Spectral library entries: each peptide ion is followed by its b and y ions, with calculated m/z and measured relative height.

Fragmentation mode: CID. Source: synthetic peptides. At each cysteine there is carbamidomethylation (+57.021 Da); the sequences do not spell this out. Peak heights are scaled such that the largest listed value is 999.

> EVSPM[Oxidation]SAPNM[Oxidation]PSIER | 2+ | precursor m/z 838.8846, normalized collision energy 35
(304.162,20) "y2";(417.246,10) "y3";(431.708,10) "y7²⁺";(560.238,20) "b5";(601.330,320) "y5";
(632.787,10) "y11²⁺";(647.271,50) "b6";(681.313,949) "y12²⁺";(718.308,220) "b7";(724.829,390) "y13²⁺";
(748.366,50) "y6";(774.363,639) "y14²⁺";(815.360,20) "b8";(862.409,10) "y7";(959.461,999) "y8";
(1030.499,90) "y9";(1076.439,110) "b10";(1117.531,70) "y10";(1264.566,10) "y11";(1361.619,20) "y12";
(1373.608,20) "b13";(1502.650,20) "b14"

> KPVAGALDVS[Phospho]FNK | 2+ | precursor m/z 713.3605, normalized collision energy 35
(226.155,260) "b2";(261.156,120) "y2";(325.223,120) "b3";(376.719,30) "b8²⁺";(395.163,20) "y6²⁺";
(396.261,250) "b4";(408.224,200) "y3";(426.253,130) "b9²⁺";(451.705,120) "y7²⁺";(453.282,80) "b5";
(487.223,110) "y8²⁺";(515.734,20) "y9²⁺";(524.319,250) "b6";(551.252,40) "y10²⁺";(575.223,140) "y4";
(583.286,100) "b11²⁺";(600.787,769) "y11²⁺";(637.403,300) "b7";(640.308,90) "b12²⁺";(649.313,579) "y12²⁺";
(674.291,400) "y5";(752.430,999) "b8";(789.318,130) "y6";(851.499,360) "b9";(902.402,290) "y7";
(973.439,110) "y8";(1018.497,120) "b10";(1030.460,120) "y9";(1101.498,140) "y10";(1165.565,120) "b11";
(1200.566,410) "y11";(1279.608,100) "b12";(1297.619,100) "y12"

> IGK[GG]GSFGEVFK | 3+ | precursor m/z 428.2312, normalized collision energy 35
(147.113,30) "y1";(171.113,20) "b2";(207.129,20) "b3²⁺";(279.156,30) "b5²⁺";(290.160,70) "y5²⁺";
(294.181,50) "y2";(352.690,80) "b6²⁺";(363.695,230) "y6²⁺";(381.201,20) "b7²⁺";(393.250,120) "y3";
(407.211,50) "y7²⁺";(413.251,200) "b3";(445.722,30) "b8²⁺";(470.272,20) "b4";(495.256,10) "b9²⁺";
(522.292,90) "y4";(556.790,80) "y9²⁺";(557.304,180) "b5";(568.790,40) "b10²⁺";(579.314,460) "y5";
(585.301,999) "y10²⁺";(704.373,40) "b6";(726.382,110) "y6";(761.394,10) "b7";(870.436,20) "y8"

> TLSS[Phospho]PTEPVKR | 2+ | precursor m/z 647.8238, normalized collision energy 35
(215.139,210) "b2";(302.171,60) "b3";(303.214,50) "y2";(365.216,40) "y6²⁺";(402.282,110) "y3";
(413.743,120) "y7²⁺";(469.169,120) "b4";(497.242,180) "y8²⁺";(499.335,999) "y4";(540.758,440) "y9²⁺";
(560.768,70) "b10²⁺";(566.222,50) "b5";(597.300,120) "y10²⁺";(628.378,240) "y5";(729.425,30) "y6";
(796.312,110) "b7";(826.478,709) "y7";(893.365,20) "b8";(992.434,10) "b9";(993.477,70) "y8";
(1080.509,90) "y9";(1120.529,80) "b10"

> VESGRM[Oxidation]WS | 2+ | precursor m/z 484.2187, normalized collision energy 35
(229.118,423) "b2";(292.129,33) "y2";(316.150,43) "b3";(338.658,11) "b6²⁺";(370.163,119) "y6²⁺";
(373.172,33) "b4";(431.697,456) "b7²⁺";(434.685,87) "y7²⁺";(439.165,22) "y3";(529.273,22) "b5";
(595.266,22) "y4";(652.287,65) "y5";(676.308,43) "b6";(739.319,999) "y6";(862.388,11) "b7";
(868.362,33) "y7"

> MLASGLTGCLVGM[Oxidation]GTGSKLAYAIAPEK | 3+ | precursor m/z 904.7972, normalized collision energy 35
(316.169,30) "b3";(373.208,80) "y3";(403.201,40) "b4";(444.245,80) "y4";(460.222,40) "b5";
(488.279,20) "y9²⁺";(557.329,40) "y5";(573.307,80) "b6";(595.843,20) "y11²⁺";(624.353,110) "y12²⁺";
(628.366,60) "y6";(674.354,140) "b7";(674.877,100) "y13²⁺";(703.388,60) "y14²⁺";(731.376,30) "b8";
(776.906,40) "y15²⁺";(791.430,190) "y7";(854.951,220) "y17²⁺";(862.467,110) "y8";(869.420,150) "b18²⁺";
(891.406,140) "b9";(911.493,20) "y18²⁺";(925.962,60) "b19²⁺";(961.481,120) "b20²⁺";(975.551,30) "y9";
(991.508,120) "y19²⁺";(1004.490,90) "b10";(1020.019,849) "y20²⁺";(1043.012,40) "b21²⁺";(1070.542,999) "y21²⁺";
(1078.531,100) "b22²⁺";(1103.646,150) "y10";(1127.084,160) "y22²⁺";(1135.073,110) "b23²⁺";(1155.595,490) "y23²⁺";
(1160.580,70) "b12";(1170.592,340) "b24²⁺";(1190.678,110) "y11";(1199.111,539) "y24²⁺";(1219.118,40) "b25²⁺";
(1234.630,799) "y25²⁺";(1247.699,10) "y12";(1283.639,130) "b26²⁺";(1291.172,50) "y26²⁺";(1307.616,30) "b13";
(1364.637,40) "b14";(1405.769,20) "y14";(1465.685,20) "b15"

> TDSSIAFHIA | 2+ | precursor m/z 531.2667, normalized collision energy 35
(203.139,50) "y2";(217.082,200) "b2";(304.114,70) "b3";(336.197,110) "y6²⁺";(340.198,300) "y3";
(391.146,50) "b4";(423.229,80) "y8²⁺";(430.201,80) "b8²⁺";(480.743,40) "y9²⁺";(486.743,539) "b9²⁺";
(487.266,679) "y4";(504.230,330) "b5";(558.303,999) "y5";(575.267,110) "b6";(671.388,290) "y6";
(722.336,110) "b7";(758.420,150) "y7";(845.452,609) "y8";(859.394,170) "b8";(960.479,20) "y9"